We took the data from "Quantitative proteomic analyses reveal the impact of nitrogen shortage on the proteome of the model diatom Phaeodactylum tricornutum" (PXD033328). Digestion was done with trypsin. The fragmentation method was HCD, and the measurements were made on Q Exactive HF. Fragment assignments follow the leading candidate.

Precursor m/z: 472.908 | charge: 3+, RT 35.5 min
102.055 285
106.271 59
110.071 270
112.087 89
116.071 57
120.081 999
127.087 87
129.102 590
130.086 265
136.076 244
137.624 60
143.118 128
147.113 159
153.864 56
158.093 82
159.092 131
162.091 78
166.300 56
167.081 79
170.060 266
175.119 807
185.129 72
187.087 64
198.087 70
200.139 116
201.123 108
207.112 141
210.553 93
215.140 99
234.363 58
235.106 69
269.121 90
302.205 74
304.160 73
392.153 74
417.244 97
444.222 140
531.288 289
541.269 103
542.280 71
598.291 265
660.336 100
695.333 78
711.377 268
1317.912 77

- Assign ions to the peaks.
  102.055 [Imm-E]; 112.087 [Imm-R-NH3]; 158.093 [b2++]; 159.092 [Imm-W]; 175.119 [y1]; 304.160 [y2]; 417.244 [y3]; 444.222 [b3]; 531.288 [y4]; 660.336 [y5]

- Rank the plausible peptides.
  WKELEAENLER [0.99]